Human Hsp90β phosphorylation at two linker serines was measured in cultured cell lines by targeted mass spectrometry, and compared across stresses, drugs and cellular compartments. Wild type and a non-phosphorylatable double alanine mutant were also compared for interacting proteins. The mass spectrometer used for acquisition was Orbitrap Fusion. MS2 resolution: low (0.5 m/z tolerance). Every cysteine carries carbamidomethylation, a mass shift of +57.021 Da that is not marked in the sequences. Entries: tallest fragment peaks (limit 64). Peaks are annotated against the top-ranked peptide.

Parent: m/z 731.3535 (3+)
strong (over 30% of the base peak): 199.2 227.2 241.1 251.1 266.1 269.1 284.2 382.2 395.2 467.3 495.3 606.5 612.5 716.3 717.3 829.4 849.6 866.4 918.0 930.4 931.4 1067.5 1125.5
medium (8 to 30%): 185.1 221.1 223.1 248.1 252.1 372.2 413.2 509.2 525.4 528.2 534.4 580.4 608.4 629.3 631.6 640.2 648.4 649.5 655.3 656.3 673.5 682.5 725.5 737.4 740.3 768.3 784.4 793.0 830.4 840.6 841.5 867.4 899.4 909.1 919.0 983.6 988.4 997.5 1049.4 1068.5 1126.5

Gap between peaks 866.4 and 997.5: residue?
It works out to 131.1, which fits methionine (M) (residue mass 131.0).

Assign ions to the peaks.
199.2 = a2, 227.2 = b2, 248.1 = b4++, 284.2 = y2, 413.2 = y3, 495.3 = b4, 525.4 = y9-H2O++, 528.2 = y4, 534.4 = y9++, 608.4 = b5, 612.5 = y15+++, 629.3 = y5, 656.3 = y16+++, 673.5 = b11-H2O++, 682.5 = b11++, 716.3 = y6, 717.3 = y6 M+1, 725.5 = precursor-H2O+++, 737.4 = b6, 793.0 = y13++, 829.4 = y7, 830.4 = y7 M+1, 840.6 = y14-H2O++, 849.6 = y14++, 866.4 = b7, 867.4 = b7 M+1, 918.0 = y15++, 930.4 = y8, 931.4 = y8 M+1, 983.6 = y16++, 997.5 = b8, 1067.5 = y9, 1068.5 = y9 M+1, 1125.5 = b9, 1126.5 = b9 M+1

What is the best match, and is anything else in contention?
LLMHLEEMQHTISTDEEK[Label:13C(6)15N(2)] [near certain]

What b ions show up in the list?
b2, b4, b5, b6, b7, b8, b9 and b11.

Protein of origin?
Rho guanine nucleotide exchange factor 1 (ARHGEF1, Q92888), residues 197 to 214.

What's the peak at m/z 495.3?
The ion b4 gives the peak at m/z 495.3; it corresponds to the first 4 residues (LLMH), charge 1+.